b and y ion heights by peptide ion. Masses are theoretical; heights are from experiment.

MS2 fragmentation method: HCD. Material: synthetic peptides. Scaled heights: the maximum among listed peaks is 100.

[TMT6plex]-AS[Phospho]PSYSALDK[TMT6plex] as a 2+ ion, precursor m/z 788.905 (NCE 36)
1) 301.207, Intensität 39 "b1"
2) 376.276, Intensität 100 "y1"
3) 468.206, Intensität 4 "b2"
4) 491.303, Intensität 19 "y2"
5) 604.387, Intensität 12 "y3"
6) 675.424, Intensität 10 "y4"
7) 762.456, Intensität 12 "y5"
8) 925.519, Intensität 5 "y6"
9) 1012.551, Intensität 4 "y7"
10) 1109.604, Intensität 11 "y8"

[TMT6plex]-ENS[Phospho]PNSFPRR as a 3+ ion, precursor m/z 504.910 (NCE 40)
1) 175.119, Intensität 86 "y1"
2) 214.640, Intensität 14 "y3++"
3) 288.174, Intensität 11 "y4++"
4) 331.220, Intensität 14 "y2"
5) 331.690, Intensität 14 "y5++"
6) 359.213, Intensität 37 "b1"
7) 388.712, Intensität 3 "y6++"
8) 428.273, Intensität 29 "y3"
9) 437.238, Intensität 100 "y7++"
10) 473.256, Intensität 61 "b2"
11) 575.341, Intensität 5 "y4"
12) 662.373, Intensität 12 "y5"
13) 776.416, Intensität 7 "y6"
14) 873.469, Intensität 3 "y7"

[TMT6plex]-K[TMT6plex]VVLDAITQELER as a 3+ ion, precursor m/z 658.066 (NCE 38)
1) 175.119, Intensität 34 "y1"
2) 294.218, Intensität 20 "b1++"
3) 304.162, Intensität 3 "y2"
4) 343.752, Intensität 39 "b2++"
5) 393.286, Intensität 50 "b3++"
6) 417.246, Intensität 13 "y3"
7) 449.828, Intensität 16 "b4++"
8) 507.342, Intensität 100 "b5++"
9) 542.860, Intensität 44 "b6++"
10) 546.288, Intensität 5 "y4"
11) 587.428, Intensität 4 "b1"
12) 599.402, Intensität 21 "b7++"
13) 649.926, Intensität 11 "b8++"
14) 674.347, Intensität 7 "y5"
15) 686.497, Intensität 2 "b2"
16) 713.955, Intensität 6 "b9++"
17) 775.394, Intensität 18 "y6"
18) 778.477, Intensität 8 "b10++"
19) 785.565, Intensität 2 "b3"
20) 888.479, Intensität 6 "y7"
21) 959.516, Intensität 21 "y8"
22) 1013.676, Intensität 3 "b5"
23) 1074.543, Intensität 11 "y9"
24) 1084.713, Intensität 3 "b6"
25) 1187.627, Intensität 10 "y10"
26) 1197.797, Intensität 2 "b7"
27) 1286.695, Intensität 4 "y11"
28) 1385.763, Intensität 3 "y12"

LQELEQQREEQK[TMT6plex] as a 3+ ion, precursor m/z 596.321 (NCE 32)
1) 242.150, Intensität 21 "b2"
2) 371.193, Intensität 9 "b3"
3) 376.276, Intensität 5 "y1"
4) 459.764, Intensität 5 "y5++"
5) 504.334, Intensität 6 "y2"
6) 523.793, Intensität 7 "y6++"
7) 587.823, Intensität 18 "y7++"
8) 633.377, Intensität 1 "y3"
9) 652.344, Intensität 29 "y8++"
10) 708.886, Intensität 41 "y9++"
11) 762.419, Intensität 2 "y4"
12) 773.407, Intensität 100 "y10++"
13) 837.436, Intensität 11 "y11++"

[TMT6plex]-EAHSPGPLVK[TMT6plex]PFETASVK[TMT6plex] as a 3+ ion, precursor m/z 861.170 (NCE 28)
1) 359.213, Intensität 15 "b1"
2) 376.276, Intensität 18 "y1"
3) 430.250, Intensität 19 "b2"
4) 475.344, Intensität 5 "y2"
5) 509.780, Intensität 7 "b8++"
6) 554.316, Intensität 2 "y8++"
7) 559.314, Intensität 5 "b9++"
8) 562.376, Intensität 6 "y3"
9) 567.309, Intensität 27 "b3"
10) 633.413, Intensität 7 "y4"
11) 654.341, Intensität 59 "b4"
12) 732.945, Intensität 22 "y9++"
13) 734.461, Intensität 14 "y5"
14) 737.943, Intensität 100 "b10++"
15) 782.479, Intensität 10 "y10++"
16) 786.469, Intensität 3 "b11++"
17) 860.003, Intensität 5 "b12++"
18) 863.504, Intensität 5 "y6"
19) 887.548, Intensität 12 "y12++"
20) 916.058, Intensität 5 "y13++"
21) 924.525, Intensität 13 "b13++"
22) 964.585, Intensität 81 "y14++"
23) 975.048, Intensität 4 "b14++"
24) 1008.101, Intensität 34 "y15++"
25) 1010.572, Intensität 6 "y7"
26) 1054.083, Intensität 3 "b16++"
27) 1076.630, Intensität 14 "y16++"
28) 1103.617, Intensität 5 "b17++"
29) 1107.625, Intensität 46 "y8"
30) 1112.149, Intensität 11 "y17++"
31) 1117.620, Intensität 7 "b9"
32) 1464.883, Intensität 4 "y9"

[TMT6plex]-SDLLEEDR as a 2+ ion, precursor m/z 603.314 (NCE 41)
1) 175.119, Intensität 100 "y1"
2) 290.146, Intensität 47 "y2"
3) 317.202, Intensität 10 "b1"
4) 419.188, Intensität 18 "y3"
5) 432.229, Intensität 86 "b2"
6) 545.313, Intensität 63 "b3"
7) 548.231, Intensität 6 "y4"
8) 658.397, Intensität 40 "b4"
9) 661.315, Intensität 9 "y5"
10) 774.399, Intensität 46 "y6"
11) 787.440, Intensität 32 "b5"
12) 889.426, Intensität 6 "y7"
13) 916.482, Intensität 11 "b6"
14) 1031.509, Intensität 17 "b7"

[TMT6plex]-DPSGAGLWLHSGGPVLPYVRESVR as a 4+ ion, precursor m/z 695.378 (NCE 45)
1) 175.119, Intensität 44 "y1"
2) 274.187, Intensität 4 "y2"
3) 345.197, Intensität 50 "b1"
4) 361.219, Intensität 11 "y3"
5) 373.219, Intensität 1 "y6++"
6) 442.250, Intensität 3 "b2"
7) 490.262, Intensität 8 "y4"
8) 503.277, Intensität 8 "y8++"
9) 529.282, Intensität 5 "b3"
10) 559.819, Intensität 5 "y9++"
11) 586.303, Intensität 25 "b4"
12) 589.328, Intensität 1 "y16+++"
13) 632.338, Intensität 2 "b10++"
14) 646.363, Intensität 4 "y5"
15) 657.341, Intensität 23 "b5"
16) 657.880, Intensität 6 "y11++"
17) 704.365, Intensität 5 "b12++"
18) 714.362, Intensität 100 "b6"
19) 714.902, Intensität 15 "y13++"
20) 732.875, Intensität 3 "b13++"
21) 745.432, Intensität 2 "y6"
22) 758.418, Intensität 32 "y14++"
23) 826.947, Intensität 11 "y15++"
24) 827.446, Intensität 76 "b7"
25) 883.489, Intensität 5 "y16++"
26) 908.495, Intensität 2 "y7"
27) 976.529, Intensität 2 "y17++"
28) 1005.548, Intensität 14 "y8"
29) 1013.525, Intensität 20 "b8"
30) 1118.632, Intensität 3 "y9"
31) 1126.609, Intensität 8 "b9"
32) 1314.753, Intensität 4 "y11"
33) 1515.828, Intensität 2 "y14"

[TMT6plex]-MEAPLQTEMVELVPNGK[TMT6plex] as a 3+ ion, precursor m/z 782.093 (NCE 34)
1) 322.700, Intensität 7 "y4++"
2) 376.276, Intensität 4 "y1"
3) 433.297, Intensität 7 "y2"
4) 490.253, Intensität 2 "b2"
5) 547.340, Intensität 4 "y3"
6) 561.290, Intensität 12 "b3"
7) 644.393, Intensität 100 "y4"
8) 743.461, Intensität 11 "y5"
9) 771.427, Intensität 10 "b5"
10) 856.545, Intensität 5 "y6"
11) 899.486, Intensität 13 "b6"
12) 985.588, Intensität 3 "y7"
13) 1000.534, Intensität 4 "b7"
14) 1129.576, Intensität 10 "b8"
15) 1260.617, Intensität 6 "b9"
16) 1488.728, Intensität 2 "b11"
17) 1601.812, Intensität 1 "b12"

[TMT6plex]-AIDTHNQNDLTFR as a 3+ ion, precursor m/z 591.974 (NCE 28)
1) 175.119, Intensität 20 "y1"
2) 384.216, Intensität 30 "b5++"
3) 441.238, Intensität 30 "b6++"
4) 505.267, Intensität 20 "b7++"
5) 529.318, Intensität 100 "b3"
6) 536.319, Intensität 20 "y4"
7) 619.802, Intensität 20 "b9++"
8) 623.302, Intensität 90 "y10++"
9) 630.366, Intensität 30 "b4"
10) 651.346, Intensität 10 "y5"
11) 765.389, Intensität 20 "y6"
12) 893.448, Intensität 20 "y7"
13) 1007.490, Intensität 40 "y8"

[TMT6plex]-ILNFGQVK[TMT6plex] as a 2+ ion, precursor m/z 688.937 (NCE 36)
1) 343.254, Intensität 100 "b1"
2) 376.276, Intensität 70 "y1"
3) 456.338, Intensität 54 "b2"
4) 475.344, Intensität 35 "y2"
5) 570.381, Intensität 53 "b3"
6) 603.403, Intensität 13 "y3"
7) 660.424, Intensität 73 "y4"
8) 717.450, Intensität 26 "b4"
9) 774.471, Intensität 14 "b5"
10) 807.493, Intensität 38 "y5"
11) 902.530, Intensität 37 "b6"
12) 921.536, Intensität 48 "y6"
13) 1001.598, Intensität 23 "b7"
14) 1034.620, Intensität 69 "y7"

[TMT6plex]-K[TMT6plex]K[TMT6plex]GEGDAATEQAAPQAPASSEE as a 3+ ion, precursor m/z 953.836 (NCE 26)
1) 277.103, Intensität 2 "y2"
2) 364.135, Intensität 2 "y3"
3) 451.167, Intensität 4 "y4"
4) 565.879, Intensität 1 "b4++"
5) 619.257, Intensität 50 "y6"
6) 651.903, Intensität 7 "b6++"
7) 687.421, Intensität 1 "b7++"
8) 690.294, Intensität 14 "y7"
9) 722.940, Intensität 2 "b8++"
10) 773.464, Intensität 2 "b9++"
11) 837.985, Intensität 5 "b10++"
12) 902.014, Intensität 7 "b11++"
13) 915.405, Intensität 32 "y9"
14) 937.533, Intensität 22 "b12++"
15) 973.052, Intensität 100 "b13++"
16) 986.443, Intensität 4 "y10"
17) 1021.578, Intensität 1 "b14++"
18) 1085.607, Intensität 17 "b15++"
19) 1121.126, Intensität 43 "b16++"
20) 1205.171, Intensität 3 "b18++"
21) 1248.687, Intensität 1 "b19++"